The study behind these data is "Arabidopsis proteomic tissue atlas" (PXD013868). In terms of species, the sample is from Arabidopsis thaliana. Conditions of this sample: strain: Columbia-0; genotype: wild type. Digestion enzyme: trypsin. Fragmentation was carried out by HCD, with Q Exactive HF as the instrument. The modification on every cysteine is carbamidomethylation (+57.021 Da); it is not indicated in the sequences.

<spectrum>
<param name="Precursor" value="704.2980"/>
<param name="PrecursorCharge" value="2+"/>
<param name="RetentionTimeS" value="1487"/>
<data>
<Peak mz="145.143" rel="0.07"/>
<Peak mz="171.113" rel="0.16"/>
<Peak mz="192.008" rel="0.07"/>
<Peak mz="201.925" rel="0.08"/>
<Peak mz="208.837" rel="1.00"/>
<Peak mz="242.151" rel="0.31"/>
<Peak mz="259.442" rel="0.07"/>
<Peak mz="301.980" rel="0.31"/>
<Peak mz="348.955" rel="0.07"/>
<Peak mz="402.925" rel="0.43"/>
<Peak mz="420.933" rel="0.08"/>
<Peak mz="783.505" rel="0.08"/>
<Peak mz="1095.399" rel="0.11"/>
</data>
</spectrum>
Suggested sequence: LGAASDSDDNEDKA
Estimated probability: 0.60
Close rivals: none of these [0.40]
Measured neutral mass: 1406.581 Da
Interpreted peaks: 171.113 is b2 | 242.151 is b3 | 1095.399 is y10